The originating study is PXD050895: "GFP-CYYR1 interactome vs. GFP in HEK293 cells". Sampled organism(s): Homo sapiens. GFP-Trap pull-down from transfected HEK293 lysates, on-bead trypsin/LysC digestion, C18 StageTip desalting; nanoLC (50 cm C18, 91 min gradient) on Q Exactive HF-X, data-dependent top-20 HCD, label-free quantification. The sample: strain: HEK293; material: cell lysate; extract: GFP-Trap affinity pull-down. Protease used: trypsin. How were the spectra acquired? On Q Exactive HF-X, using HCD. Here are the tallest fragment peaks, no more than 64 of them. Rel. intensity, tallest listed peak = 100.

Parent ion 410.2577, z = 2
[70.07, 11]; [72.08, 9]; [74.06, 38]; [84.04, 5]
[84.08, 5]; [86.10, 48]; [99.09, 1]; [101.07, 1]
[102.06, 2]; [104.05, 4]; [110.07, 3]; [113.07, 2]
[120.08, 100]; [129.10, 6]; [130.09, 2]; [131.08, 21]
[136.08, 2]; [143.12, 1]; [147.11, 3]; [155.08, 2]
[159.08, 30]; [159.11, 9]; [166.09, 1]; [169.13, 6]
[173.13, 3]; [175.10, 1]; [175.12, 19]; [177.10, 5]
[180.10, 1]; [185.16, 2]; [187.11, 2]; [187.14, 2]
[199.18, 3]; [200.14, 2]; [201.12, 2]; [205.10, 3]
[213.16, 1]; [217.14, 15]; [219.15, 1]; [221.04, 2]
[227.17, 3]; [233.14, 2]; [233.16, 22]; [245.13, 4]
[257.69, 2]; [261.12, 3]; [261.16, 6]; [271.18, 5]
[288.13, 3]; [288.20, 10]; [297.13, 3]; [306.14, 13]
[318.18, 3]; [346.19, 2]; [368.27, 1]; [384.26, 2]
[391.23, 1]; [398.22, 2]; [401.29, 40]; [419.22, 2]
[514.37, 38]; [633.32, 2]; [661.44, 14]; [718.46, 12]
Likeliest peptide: TGFLILR (0.70); other (0.30)
Neutral mass: 818.501 Da
Annotation:
[70.07, 11] "none"; [72.08, 9] "none"; [74.06, 38] "a1"; [84.04, 5] "none"
[84.08, 5] "none"; [86.10, 48] "Imm-L/I"; [99.09, 1] "none"; [101.07, 1] "none"
[102.06, 2] "none"; [104.05, 4] "none"; [110.07, 3] "none"; [113.07, 2] "none"
[120.08, 100] "Imm-F"; [129.10, 6] "none"; [130.09, 2] "none"; [131.08, 21] "a2"
[136.08, 2] "none"; [143.12, 1] "none"; [147.11, 3] "none"; [155.08, 2] "none"
[159.08, 30] "b2"; [159.11, 9] "none"; [166.09, 1] "none"; [169.13, 6] "none"
[173.13, 3] "none"; [175.10, 1] "none"; [175.12, 19] "y1"; [177.10, 5] "internal GF-CO"
[180.10, 1] "none"; [185.16, 2] "none"; [187.11, 2] "none"; [187.14, 2] "none"
[199.18, 3] "internal LI-CO"; [200.14, 2] "none"; [201.12, 2] "none"; [205.10, 3] "internal GF"
[213.16, 1] "none"; [217.14, 15] "none"; [219.15, 1] "none"; [221.04, 2] "none"
[227.17, 3] "internal LI"; [233.14, 2] "none"; [233.16, 22] "internal FL-CO"; [245.13, 4] "none"
[257.69, 2] "y4^2+"; [261.12, 3] "none"; [261.16, 6] "internal FL"; [271.18, 5] "y2-NH3"
[288.13, 3] "b3-H2O"; [288.20, 10] "y2"; [297.13, 3] "none"; [306.14, 13] "b3"
[318.18, 3] "internal GFL"; [346.19, 2] "none"; [368.27, 1] "none"; [384.26, 2] "y3-NH3"
[391.23, 1] "a4"; [398.22, 2] "none"; [401.29, 40] "y3"; [419.22, 2] "b4"
[514.37, 38] "y4"; [633.32, 2] "none"; [661.44, 14] "y5"; [718.46, 12] "y6"